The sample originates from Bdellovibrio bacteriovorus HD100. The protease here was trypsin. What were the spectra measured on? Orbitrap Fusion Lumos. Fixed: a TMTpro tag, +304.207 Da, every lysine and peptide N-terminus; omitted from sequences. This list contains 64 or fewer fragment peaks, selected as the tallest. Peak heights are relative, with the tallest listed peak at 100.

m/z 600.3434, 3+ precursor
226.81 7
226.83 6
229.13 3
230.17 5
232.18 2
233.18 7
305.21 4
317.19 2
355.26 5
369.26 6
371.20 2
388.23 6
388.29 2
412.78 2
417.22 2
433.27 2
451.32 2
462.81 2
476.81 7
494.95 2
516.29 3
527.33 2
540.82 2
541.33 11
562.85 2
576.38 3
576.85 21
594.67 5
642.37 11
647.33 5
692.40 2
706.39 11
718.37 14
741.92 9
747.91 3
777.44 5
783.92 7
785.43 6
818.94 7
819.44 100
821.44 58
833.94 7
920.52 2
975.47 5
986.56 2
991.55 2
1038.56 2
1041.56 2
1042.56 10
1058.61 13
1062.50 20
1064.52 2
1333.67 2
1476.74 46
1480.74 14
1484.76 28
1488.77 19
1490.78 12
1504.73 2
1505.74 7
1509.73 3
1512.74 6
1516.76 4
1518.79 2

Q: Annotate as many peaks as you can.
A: 576.85 (b5++), 1062.50 (y10), 718.37 (y7), 642.37 (b6++), 541.33 (b4++), 706.39 (b7++), 741.92 (b8++), 476.81 (b3++), 369.26 (b1++), 388.23 (y4), 777.44 (b9++), 647.33 (y6), 594.67 (precursor-NH3+++), 975.47 (y9), 305.21 (intact tag), 516.29 (y5), 229.13 (y2-NH3), 371.20 (y4-NH3), 317.19 (y3), 412.78 (b2++)

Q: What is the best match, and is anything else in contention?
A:
* KSQEAMQAAAR (0.99)

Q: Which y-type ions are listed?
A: y3, y4, y5, y6, y7, y9 and y10.

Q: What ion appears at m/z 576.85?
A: mz=576.85; ion=b5++; description=the first 5 residues (KSQEA), charge 2+

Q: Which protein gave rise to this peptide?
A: Chaperone protein ClpB (clpB, Q6MIV0), residues 4 to 14.